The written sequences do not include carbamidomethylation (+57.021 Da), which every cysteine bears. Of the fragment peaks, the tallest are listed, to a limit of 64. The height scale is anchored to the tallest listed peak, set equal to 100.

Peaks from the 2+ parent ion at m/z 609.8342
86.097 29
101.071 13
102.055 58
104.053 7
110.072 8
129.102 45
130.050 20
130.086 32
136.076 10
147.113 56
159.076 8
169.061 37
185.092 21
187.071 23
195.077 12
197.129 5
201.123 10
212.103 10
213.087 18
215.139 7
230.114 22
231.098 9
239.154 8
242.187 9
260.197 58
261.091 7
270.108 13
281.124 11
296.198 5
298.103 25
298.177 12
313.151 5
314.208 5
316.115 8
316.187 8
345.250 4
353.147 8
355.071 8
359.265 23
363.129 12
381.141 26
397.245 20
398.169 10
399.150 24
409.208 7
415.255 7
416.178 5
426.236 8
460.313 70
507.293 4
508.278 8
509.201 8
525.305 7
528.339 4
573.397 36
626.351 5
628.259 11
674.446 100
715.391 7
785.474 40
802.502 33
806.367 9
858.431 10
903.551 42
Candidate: EGETQTITVLK (0.99)
PTMs: none
Chemical formula: C52H91N13O20
Explained intensity: 76%
Cleavages seen: 9 of 10
Precursor neutral mass: 1217.654 Da
Residues the ladder does not order: E1-G2
Peak annotations: imm(L/I) (86.097), imm(Q) (101.071), a1 (102.055), y1-18 (129.102), y1-17 (130.086), y1 (147.113), a2 (159.076), b2-18 (169.061), b2 (187.071), int TI-18 (197.129), int TV (201.123), int TQ-18 (212.103), int ET-18 (213.087), int TI (215.139), int TQ (230.114), int ET (231.098), y2-18 (242.187), y2 (260.197), int ITV-18 (296.198), b3-18 (298.103), int TIT-18 (298.177), int ITV (314.208), b3 (316.115), int TIT (316.187), y3 (359.265), b4-18 (399.150), int TITV (415.255), int GETQ (416.178), y4 (460.313), y5 (573.397), b6-18 (628.259), y6 (674.446), y7-17 (785.474), y7 (802.502), y8 (903.551)

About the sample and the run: This one is from Schistosoma mansoni. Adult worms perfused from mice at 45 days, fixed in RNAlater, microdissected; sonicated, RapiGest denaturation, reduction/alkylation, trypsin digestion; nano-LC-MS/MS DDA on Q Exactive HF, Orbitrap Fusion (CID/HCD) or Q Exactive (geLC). The sample: material: esophageal fragment; time: adult, 45 days after mouse infection. The protease used was trypsin.